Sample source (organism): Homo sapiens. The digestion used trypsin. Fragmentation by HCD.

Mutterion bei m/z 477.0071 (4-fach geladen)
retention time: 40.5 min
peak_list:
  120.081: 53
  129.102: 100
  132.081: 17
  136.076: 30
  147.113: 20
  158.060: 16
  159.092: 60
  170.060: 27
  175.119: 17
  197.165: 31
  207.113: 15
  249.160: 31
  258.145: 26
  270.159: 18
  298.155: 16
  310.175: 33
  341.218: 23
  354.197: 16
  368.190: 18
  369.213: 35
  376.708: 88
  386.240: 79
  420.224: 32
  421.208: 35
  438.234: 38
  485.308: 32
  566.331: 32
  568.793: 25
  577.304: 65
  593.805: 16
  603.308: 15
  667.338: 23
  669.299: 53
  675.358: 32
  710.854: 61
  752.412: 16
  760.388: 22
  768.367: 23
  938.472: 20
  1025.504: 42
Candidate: KSGLVSFYRDWKQYK
Reliability: 0.99
Other candidates: none
Error: +2.5 ppm
Matched intensity: 68%
Bonds covered: 9 of 14
Order not shown by the fragments: K1-L4, Y8-D10
Assignments: 120.081 [immonium F] | 129.102 [y1-H2O] | 136.076 [immonium Y] | 147.113 [y1] | 159.092 [immonium W] | 258.145 [SGL internal] | 310.175 [y2] | 369.213 [b4-NH3] | 376.708 [y5++] | 386.240 [b4] | 420.224 [y3-H2O] | 421.208 [y3-NH3] | 438.234 [y3] | 485.308 [b5] | 566.331 [y4] | 568.793 [b10-NH3++] | 577.304 [b10++] | 593.805 [y8++] | 667.338 [y9++] | 710.854 [y10++] | 752.412 [y5] | 760.388 [y11++]